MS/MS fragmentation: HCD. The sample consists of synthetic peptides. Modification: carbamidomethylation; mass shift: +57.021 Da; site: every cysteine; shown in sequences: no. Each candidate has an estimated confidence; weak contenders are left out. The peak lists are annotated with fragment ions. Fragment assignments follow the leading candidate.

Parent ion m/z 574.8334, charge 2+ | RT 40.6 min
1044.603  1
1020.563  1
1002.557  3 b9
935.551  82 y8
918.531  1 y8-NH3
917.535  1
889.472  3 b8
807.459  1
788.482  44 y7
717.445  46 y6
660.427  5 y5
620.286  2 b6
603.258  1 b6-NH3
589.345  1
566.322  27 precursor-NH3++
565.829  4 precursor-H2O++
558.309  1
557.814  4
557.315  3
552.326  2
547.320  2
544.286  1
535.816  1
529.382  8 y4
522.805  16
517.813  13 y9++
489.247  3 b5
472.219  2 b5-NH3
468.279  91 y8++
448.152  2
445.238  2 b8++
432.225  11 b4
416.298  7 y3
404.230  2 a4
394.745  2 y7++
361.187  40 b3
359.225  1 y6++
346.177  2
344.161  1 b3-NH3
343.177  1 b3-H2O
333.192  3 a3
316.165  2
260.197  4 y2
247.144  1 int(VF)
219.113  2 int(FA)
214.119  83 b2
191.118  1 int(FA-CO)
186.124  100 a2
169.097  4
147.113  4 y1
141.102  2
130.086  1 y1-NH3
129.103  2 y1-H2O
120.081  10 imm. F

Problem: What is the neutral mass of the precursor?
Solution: Evaluating 2 × (m/z − 1.00728) gives 1147.652 Da.

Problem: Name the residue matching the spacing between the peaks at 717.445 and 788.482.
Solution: The residue mass of alanine (A) is 71.037, which matches the gap of 71.037.

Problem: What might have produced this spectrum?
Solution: NVFAGMIRLK - confident, 99%

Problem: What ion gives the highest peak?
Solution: The peak at m/z 186.124 comes from a2, that is, the first 2 residues (NV), charge 1+, minus CO.

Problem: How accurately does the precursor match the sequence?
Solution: -1.2 ppm, based on a calculated m/z of 574.8341.

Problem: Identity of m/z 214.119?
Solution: The signal at m/z 214.119 is annotated b2: the first 2 residues (NV), charge 1+.